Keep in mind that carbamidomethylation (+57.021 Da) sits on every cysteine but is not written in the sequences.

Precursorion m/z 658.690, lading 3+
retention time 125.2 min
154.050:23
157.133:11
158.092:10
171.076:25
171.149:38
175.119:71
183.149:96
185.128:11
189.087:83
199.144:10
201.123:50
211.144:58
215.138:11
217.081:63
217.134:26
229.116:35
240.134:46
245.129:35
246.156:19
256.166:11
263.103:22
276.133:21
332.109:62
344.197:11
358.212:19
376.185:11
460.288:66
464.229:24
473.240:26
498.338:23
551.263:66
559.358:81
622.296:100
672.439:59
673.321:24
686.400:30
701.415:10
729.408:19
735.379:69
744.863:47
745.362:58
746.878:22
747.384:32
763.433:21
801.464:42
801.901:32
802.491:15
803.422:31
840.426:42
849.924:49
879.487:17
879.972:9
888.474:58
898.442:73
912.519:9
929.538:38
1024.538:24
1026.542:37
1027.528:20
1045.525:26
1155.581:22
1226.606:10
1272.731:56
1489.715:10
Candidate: SEDLEKPFVQELVTLAR
Reliability: very strong, 99%
Modified residues: none
Chemical formula: C88H144N22O29
Calculated mass: 1973.0470 Da
Explained intensity: 29%
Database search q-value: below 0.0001
From protein: HTH-type transcriptional regulator MetR (metR, Q5LP37)
Precursor neutral mass: 1973.048 Da
Fragment ions:
158.09	y1-NH3
175.12	y1
189.09	a2
217.08	b2
246.16	y2
332.11	b3
344.20	internal-PFV
460.29	y4
559.36	y5
672.44	y6
879.49	y15^2+
912.52	y8-NH3
929.54	y8
1045.53	b9
1272.73	y11
Probable second peptide in the scan: GAFPLFDAEKYLASGTMR (3+, m/z 658.67): b3 276.13, y4 464.23, y5 551.26, y6 622.30, y7 735.38, y8 898.44, y9 1026.54, y10 1155.58

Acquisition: The study covers Alteromonas macleodii and Ruegeria pomeroyi DSS-3. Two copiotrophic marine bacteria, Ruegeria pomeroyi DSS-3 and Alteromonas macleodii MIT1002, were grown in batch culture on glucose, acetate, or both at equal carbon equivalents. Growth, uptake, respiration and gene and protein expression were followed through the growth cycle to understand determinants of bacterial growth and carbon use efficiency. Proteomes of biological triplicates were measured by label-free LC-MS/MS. The sample: strain: DSS-3; material: cells; medium: acetate. Enzyme: trypsin. The instrument was Orbitrap Fusion.